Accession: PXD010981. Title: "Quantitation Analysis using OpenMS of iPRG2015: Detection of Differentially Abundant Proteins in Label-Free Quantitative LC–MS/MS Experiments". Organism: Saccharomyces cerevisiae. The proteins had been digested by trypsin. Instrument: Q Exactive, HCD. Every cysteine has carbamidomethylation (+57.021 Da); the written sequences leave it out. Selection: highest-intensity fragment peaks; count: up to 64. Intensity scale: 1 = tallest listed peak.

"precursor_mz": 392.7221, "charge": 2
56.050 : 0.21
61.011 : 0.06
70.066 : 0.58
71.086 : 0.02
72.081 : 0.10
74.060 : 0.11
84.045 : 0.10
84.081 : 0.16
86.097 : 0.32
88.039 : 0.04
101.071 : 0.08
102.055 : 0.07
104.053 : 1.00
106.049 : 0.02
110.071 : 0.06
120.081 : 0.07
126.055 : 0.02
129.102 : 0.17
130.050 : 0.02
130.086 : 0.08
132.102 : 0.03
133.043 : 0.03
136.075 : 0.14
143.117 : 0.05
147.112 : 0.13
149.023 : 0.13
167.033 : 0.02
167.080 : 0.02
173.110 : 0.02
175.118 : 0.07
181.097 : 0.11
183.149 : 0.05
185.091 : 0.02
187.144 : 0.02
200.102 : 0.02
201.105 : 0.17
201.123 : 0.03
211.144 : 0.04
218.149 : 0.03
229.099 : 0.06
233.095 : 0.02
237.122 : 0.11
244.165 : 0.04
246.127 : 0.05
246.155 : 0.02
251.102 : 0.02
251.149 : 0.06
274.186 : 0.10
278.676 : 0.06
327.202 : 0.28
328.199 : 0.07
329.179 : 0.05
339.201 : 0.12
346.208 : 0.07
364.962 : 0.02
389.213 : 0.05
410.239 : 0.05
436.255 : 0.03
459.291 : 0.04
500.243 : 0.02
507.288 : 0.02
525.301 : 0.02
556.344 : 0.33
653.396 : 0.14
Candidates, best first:
#1 MPPIQAK, firm
PTMs: none
Precursor mass error: -2.1 ppm
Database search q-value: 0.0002
Neutral mass: 783.430 Da
Stretches of unproven order: none
Identified fragments: 104.053 = imm. M | 70.066 = imm. P | 556.344 = y5 | 86.097 = imm. L/I | 327.202 = y6 2+ | 201.105 = a2 | 129.102 = y1-H2O | 84.081 = imm. K-NH3 | 653.396 = y6 | 147.112 = y1 | 339.201 = internal-PIQ | 84.045 = imm. Q-NH3 | 101.071 = imm. Q | 130.086 = y1-NH3 | 346.208 = y3 | 328.199 = y3-H2O | 229.099 = b2 | 278.676 = y5 2+ | 183.149 = internal-PI-CO | 329.179 = y3-NH3 | 410.239 = internal-PIQA | 211.144 = internal-PI | 459.291 = y4 | 201.123 = y2-NH3 | 436.255 = internal-PPIQ | 218.149 = y2 | 507.288 = internal-PPIQA | 200.102 = internal-QA